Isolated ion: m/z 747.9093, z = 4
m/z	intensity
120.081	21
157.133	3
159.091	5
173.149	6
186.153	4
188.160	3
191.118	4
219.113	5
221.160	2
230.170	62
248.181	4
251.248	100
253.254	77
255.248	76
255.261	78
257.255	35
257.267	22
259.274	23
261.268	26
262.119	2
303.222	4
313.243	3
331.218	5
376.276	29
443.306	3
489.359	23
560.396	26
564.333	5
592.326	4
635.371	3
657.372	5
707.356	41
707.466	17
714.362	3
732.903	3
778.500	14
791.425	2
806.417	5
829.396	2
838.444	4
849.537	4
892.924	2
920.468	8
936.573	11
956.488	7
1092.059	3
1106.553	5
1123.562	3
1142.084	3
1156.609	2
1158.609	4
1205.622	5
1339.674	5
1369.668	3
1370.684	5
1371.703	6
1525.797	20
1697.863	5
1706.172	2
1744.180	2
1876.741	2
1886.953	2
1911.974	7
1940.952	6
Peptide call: [TMT6plex]-TNFDVNWK[TMT6plex]PDNQISAAFALK[TMT6plex] with a sodium ion in place of a proton (+21.982 Da); the site is not settled
Confidence in the match: 0.90
Runners-up: nothing close
Source protein: Uncharacterized protein (MGAL_10B061816, A0A8B6HNF3)
Location: 12-31
Organism: Mytilus galloprovincialis
Measured neutral mass: 2987.608 Da
Fragment matches:
120.081	21	imm. F
157.133	3	unknown
159.091	5	imm. W
173.149	6	unknown
186.153	4	unknown
188.160	3	unknown
191.118	4	unknown
219.113	5	unknown
221.160	2	unknown
230.170	62	cleaved tag
248.181	4	unknown
251.248	100	unknown
253.254	77	unknown
255.248	76	unknown
255.261	78	unknown
257.255	35	unknown
257.267	22	unknown
259.274	23	unknown
261.268	26	unknown
262.119	2	unknown
303.222	4	a1
313.243	3	unknown
331.218	5	b1
376.276	29	y1
443.306	3	unknown
489.359	23	y2
560.396	26	y3
564.333	5	a3
592.326	4	b3
635.371	3	unknown
657.372	5	unknown
707.356	41	b4
707.466	17	y4
714.362	3	unknown
732.903	3	unknown
778.500	14	y5
791.425	2	unknown
806.417	5	b5
829.396	2	unknown
838.444	4	unknown
849.537	4	y6
892.924	2	unknown
920.468	8	b6
936.573	11	y7
956.488	7	unknown
1092.059	3	unknown
1106.553	5	b7
1123.562	3	unknown
1142.084	3	unknown
1156.609	2	unknown
1158.609	4	unknown
1205.622	5	unknown
1339.674	5	unknown
1369.668	3	unknown
1370.684	5	unknown
1371.703	6	unknown
1525.797	20	unknown
1697.863	5	b10
1706.172	2	unknown
1744.180	2	unknown
1876.741	2	unknown
1886.953	2	unknown
1911.974	7	unknown
1940.952	6	unknown

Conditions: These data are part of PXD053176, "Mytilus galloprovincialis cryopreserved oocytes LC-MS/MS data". The sample comes from Mytilus galloprovincialis. Sample details: material: oocytes; multiplexed conditions: seawater control, DMSO 1.5 M, ethylene glycol 1.5 M, each cryoprotectant with flash freezing or monitored slow freezing; fraction: 8. The enzyme used for digestion was trypsin. Analysis was carried out on LTQ Orbitrap Elite.